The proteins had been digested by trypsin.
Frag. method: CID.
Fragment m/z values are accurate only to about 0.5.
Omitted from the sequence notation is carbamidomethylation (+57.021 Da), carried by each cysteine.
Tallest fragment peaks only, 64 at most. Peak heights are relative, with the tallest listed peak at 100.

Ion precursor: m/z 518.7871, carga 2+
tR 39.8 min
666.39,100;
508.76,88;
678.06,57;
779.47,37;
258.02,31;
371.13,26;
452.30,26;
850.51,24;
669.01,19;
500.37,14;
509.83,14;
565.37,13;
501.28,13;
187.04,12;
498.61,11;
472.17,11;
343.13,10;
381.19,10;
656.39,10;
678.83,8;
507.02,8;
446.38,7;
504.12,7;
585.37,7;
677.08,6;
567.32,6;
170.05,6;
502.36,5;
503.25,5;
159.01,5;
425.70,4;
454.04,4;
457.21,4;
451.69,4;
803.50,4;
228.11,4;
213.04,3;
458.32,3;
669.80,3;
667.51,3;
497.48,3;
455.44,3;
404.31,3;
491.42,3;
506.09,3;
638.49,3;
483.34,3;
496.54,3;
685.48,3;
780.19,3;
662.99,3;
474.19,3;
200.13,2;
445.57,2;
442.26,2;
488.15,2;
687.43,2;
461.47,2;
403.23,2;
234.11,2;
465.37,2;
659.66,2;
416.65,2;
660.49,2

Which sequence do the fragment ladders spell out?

Precursor m/z 518.7871, charge 2+, neutral mass 1035.560 Da.

y ladder as read from the C-terminus, with water plus a proton (19.018) as the base:
y2 234.11: +215.09 = a gap (could be K/Q + S, or N + T, in either order)
y3 381.19: +147.08 = F
y4 452.30: +71.11 = A
y5 565.37: +113.07 = L/I
y6 666.39: +101.02 = T
y7 779.47: +113.08 = L/I
y8 850.51: +71.04 = A
Remainder from the last y ion to MH+: 186.06 = a gap (could be W, or A + D, or E + G, or S + V, in either order)

The b ladder begins at 1.007 (a proton) and is read from the N-terminus:
b? 187.04: +186.03 = a gap (could be W, or A + D, or E + G, or S + V, in either order)
b? 258.02: +70.98 = A
b? 371.13: +113.11 = L/I
b? 472.17: +101.04 = T
b? 585.37: +113.20 = L/I
b? 656.39: +71.02 = A
b? 803.50: +147.11 = F
Subtract the last b ion from the whole peptide (MH+, less water): 215.06 = a gap (could be K/Q + S, or N + T, in either order)

Together the steps give <186.03>ALTLAF<215.09>, with each open stretch written as its mass. Each L may be isoleucine.

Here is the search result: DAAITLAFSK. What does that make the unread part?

186.03 = DA (calculated 186.064)
215.09 = SK (calculated 215.127)
Total: 1035.560 Da calculated, 1035.560 Da from the precursor.

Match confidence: almost certain
Fragment matches:
| m/z | ion |
|---|---|
| 159.01 | a2 |
| 187.04 | b2 |
| 234.11 | y2 |
| 258.02 | b3 |
| 343.13 | a4 |
| 371.13 | b4 |
| 381.19 | y3 |
| 452.30 | y4 |
| 472.17 | b5 |
| 565.37 | y5 |
| 567.32 | b6-H2O |
| 585.37 | b6 |
| 656.39 | b7 |
| 666.39 | y6 |
| 667.51 | y6 13C |
| 779.47 | y7 |
| 803.50 | b8 |
| 850.51 | y8 |